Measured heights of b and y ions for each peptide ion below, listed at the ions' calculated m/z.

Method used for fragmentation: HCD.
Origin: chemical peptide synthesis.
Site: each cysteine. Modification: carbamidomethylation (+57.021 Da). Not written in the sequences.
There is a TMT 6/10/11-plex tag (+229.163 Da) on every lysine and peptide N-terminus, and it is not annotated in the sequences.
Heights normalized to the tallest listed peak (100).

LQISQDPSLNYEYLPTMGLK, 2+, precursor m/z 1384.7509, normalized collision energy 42
343.254	69	b1
376.276	40	y1
471.313	100	b2
489.360	10	y2
546.381	26	y3
584.397	29	b3
671.429	20	b4
677.422	17	y4
778.469	8	y5
799.488	12	b5
875.522	53	y6
914.514	63	b6
988.606	8	y7
1098.599	5	b8
1151.670	2	y8
1325.726	2	b10

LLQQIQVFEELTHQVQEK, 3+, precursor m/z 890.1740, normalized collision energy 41
343.254	65	b1
376.276	70	y1
456.338	42	b2
499.285	5	y6(2+)
505.318	30	y2
584.397	46	b3
633.377	49	y3
712.456	100	b4
732.445	65	y4
825.540	44	b5
860.504	31	y5
953.598	51	b6
997.563	17	y6
1052.667	27	b7
1098.610	9	y7
1199.735	6	b8

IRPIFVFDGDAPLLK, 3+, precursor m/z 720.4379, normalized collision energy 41
250.181	1	b2(2+)
343.254	8	b1
350.252	8	y4(2+)
355.250	9	b4(2+)
376.276	84	y1
428.784	25	b5(2+)
478.318	20	b6(2+)
489.360	95	y2
499.355	11	b2
551.852	13	b7(2+)
602.444	45	y3
609.366	65	b8(2+)
637.877	12	b9(2+)
695.390	100	b10(2+)
699.497	73	y4
709.492	4	b4
730.909	14	b11(2+)
770.534	21	y5
779.435	6	b12(2+)
835.977	1	b13(2+)
856.561	13	b5
885.561	3	y6
942.582	13	y7
955.629	10	b6
1057.609	4	y8
1102.698	3	b7
1204.677	3	y9
1217.724	22	b8
1274.746	3	b9
1389.773	37	b10
1460.810	5	b11

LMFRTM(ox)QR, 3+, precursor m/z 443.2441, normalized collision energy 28
175.119	100	y1
343.254	50	b1
389.236	100	b4(2+)
474.295	100	b2
513.277	50	b6(2+)
577.307	50	b7(2+)

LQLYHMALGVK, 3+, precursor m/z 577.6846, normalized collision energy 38
343.254	5	b1
376.276	34	y1
442.763	100	b5(2+)
471.313	22	b2
475.344	13	y2
492.797	3	y7(2+)
508.283	25	b6(2+)
532.366	62	y3
543.802	23	b7(2+)
584.397	45	b3
600.344	2	b8(2+)
628.855	2	b9(2+)
645.450	32	y4
716.487	35	y5
747.460	73	b4
847.527	13	y6
884.519	6	b5
984.586	1	y7

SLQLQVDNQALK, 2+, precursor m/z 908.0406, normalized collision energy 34
317.202	47	b1
376.276	100	y1
430.286	47	b2
489.360	42	y2
558.345	89	b3
560.397	37	y3
671.429	47	b4
688.456	21	y4
799.488	58	b5
802.498	63	y5
898.556	32	b6
917.525	42	y6
1013.583	42	b7
1016.594	26	y7
1127.626	16	b8
1144.652	26	y8
1255.684	11	b9
1257.736	21	y9
1326.721	16	b10
1385.795	11	y10
1439.806	11	b11